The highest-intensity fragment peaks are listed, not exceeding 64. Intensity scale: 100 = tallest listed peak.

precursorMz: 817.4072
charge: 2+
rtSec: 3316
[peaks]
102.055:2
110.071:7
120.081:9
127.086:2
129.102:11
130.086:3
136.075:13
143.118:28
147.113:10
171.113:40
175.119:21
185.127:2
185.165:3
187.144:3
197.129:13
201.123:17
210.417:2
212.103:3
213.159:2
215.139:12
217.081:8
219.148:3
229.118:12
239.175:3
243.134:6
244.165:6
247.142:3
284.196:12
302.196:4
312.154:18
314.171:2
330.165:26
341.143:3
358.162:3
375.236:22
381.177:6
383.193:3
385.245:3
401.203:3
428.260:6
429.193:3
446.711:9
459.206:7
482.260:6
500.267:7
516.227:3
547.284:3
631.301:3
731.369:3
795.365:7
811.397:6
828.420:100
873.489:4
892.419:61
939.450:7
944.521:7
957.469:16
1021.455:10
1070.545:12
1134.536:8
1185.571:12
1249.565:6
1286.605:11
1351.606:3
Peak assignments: 102.055 imm(E), 143.118 a2, 171.113 b2, 175.119 y1, 284.196 b3, 312.154 internal LTD-H2O, 330.165 internal LTD, 358.162 internal DLE, 375.236 y3, 385.245 b4, 446.711 y8++, 459.206 internal TDLE, 482.260 b5-H2O, 500.267 b5, 731.369 y7-CH4SO, 795.365 y7, 828.420 y8-CH4SO, 892.419 y8, 1021.455 y9, 1070.545 y10-CH4SO, 1134.536 y10, 1185.571 y11-CH4SO, 1249.565 y11
Match: AVLTDLEPGTM[Oxidation]DSIR [confident]
Monoisotopic mass: 1632.8029 Da; Error: -1.9 ppm; Backbone bonds with an ion: 9 of 14; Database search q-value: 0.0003; Neutral mass: 1632.800 Da; Order not fixed by the main ion series: A1-V2, G9-D12, S13-I14

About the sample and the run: The biological source of the sample is Phaeodactylum tricornutum. Sample details: strain: Pt1 CCMP2561; material: cells; time: 7 days. Protein digestion was performed with trypsin. Spectra were acquired by HCD fragmentation; the instrument was Q Exactive HF.